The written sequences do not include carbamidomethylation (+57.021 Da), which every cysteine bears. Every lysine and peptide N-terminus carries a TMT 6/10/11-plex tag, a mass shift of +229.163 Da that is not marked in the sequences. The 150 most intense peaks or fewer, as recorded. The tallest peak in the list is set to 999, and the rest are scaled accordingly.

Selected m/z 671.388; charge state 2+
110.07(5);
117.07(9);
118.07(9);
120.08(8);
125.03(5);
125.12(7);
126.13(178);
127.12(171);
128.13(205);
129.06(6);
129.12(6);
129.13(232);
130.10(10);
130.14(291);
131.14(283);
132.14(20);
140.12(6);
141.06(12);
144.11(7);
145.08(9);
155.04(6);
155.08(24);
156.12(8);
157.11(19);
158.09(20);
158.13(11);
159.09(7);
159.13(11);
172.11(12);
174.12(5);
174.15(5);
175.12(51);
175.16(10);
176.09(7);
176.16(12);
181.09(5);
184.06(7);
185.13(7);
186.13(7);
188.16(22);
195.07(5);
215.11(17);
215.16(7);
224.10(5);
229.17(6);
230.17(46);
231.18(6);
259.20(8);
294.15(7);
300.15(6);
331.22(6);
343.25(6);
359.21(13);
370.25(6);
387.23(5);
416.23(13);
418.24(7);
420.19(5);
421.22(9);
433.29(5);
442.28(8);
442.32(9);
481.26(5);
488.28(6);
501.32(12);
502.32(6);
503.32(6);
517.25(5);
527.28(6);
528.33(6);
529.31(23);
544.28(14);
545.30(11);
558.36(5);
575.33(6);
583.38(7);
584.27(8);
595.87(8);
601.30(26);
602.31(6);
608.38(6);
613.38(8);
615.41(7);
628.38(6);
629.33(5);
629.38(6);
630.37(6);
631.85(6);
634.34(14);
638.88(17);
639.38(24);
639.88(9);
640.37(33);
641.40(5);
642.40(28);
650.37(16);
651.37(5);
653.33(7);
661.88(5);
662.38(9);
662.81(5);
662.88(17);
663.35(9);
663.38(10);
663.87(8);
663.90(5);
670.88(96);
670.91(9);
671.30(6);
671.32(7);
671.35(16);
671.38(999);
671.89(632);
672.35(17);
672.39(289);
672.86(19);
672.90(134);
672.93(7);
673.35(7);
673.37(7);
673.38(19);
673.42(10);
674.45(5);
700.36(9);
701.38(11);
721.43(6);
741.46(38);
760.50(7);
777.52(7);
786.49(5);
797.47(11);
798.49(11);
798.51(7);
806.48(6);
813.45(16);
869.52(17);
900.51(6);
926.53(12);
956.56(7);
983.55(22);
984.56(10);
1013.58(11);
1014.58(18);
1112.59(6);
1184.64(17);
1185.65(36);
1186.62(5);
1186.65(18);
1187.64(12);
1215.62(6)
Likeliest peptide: EGLLVGASGPGR (near certain, 99%)
Mods: only the fixed ones
Calculated monoisotopic mass: 1340.7615 Da
Share of listed intensity explained: 78%
Backbone bonds with an ion: 10 of 11
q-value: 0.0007
Stretches of unproven order: P10-G11
Annotated peaks:
reporter: 126.13
reporter: 127.12
reporter: 128.13
reporter: 129.13
reporter: 130.14
reporter: 131.14
reporter isotope: 132.14
y1-H2O: 157.11
y1-NH3: 158.09
y1: 175.12
y2-NH3: 215.11
whole tag: 230.17
a1: 331.22
b1: 359.21
b2: 416.23
a3: 501.32
b3: 529.31
y6: 544.28
y7-NH3: 584.27
y7: 601.30
y7 isotope: 602.31
b4: 642.40
prec-H2O²⁺: 662.38
prec-NH3²⁺: 662.88
prec²⁺: 671.38
prec²⁺ isotope: 671.89
prec²⁺ 2nd isotope: 672.39
prec²⁺ 3rd isotope: 672.90
y8: 700.36
b5: 741.46
b6: 798.49
y9: 813.45
b7: 869.52
y10: 926.53
b8: 956.56
y11: 983.55
y11 isotope: 984.56
b9: 1013.58

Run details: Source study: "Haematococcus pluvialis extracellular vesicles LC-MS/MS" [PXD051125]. Experimental condition: organism: Haematococcus pluvialis; material: extracellular vesicles from culture medium; treatment: high light (350 µmol/m2/s) and sodium acetate (45 mM) stress; extract: exosome protein extraction kit, tryptic peptides; method: TMT labelling, HPLC fractionation, LC-MS/MS. Proteolytic enzyme: trypsin.